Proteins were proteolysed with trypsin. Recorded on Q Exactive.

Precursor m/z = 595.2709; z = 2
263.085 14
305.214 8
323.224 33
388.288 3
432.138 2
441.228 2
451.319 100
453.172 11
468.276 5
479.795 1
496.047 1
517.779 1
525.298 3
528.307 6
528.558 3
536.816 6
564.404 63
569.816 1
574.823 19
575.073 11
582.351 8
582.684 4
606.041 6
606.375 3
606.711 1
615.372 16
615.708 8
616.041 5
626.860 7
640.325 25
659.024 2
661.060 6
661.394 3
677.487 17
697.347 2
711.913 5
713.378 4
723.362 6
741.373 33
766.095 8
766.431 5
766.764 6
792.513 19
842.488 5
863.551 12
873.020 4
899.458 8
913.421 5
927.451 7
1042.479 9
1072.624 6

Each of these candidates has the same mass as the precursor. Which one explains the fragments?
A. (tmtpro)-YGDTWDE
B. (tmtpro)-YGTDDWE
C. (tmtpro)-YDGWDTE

Answer: A

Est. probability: 98%
Fragment ions:
263.085 y2
305.214 intact tag
468.276 b1
525.298 b2
640.325 b3
713.378 a4
723.362 b4-H2O
741.373 b4
899.458 a5
927.451 b5
1042.479 b6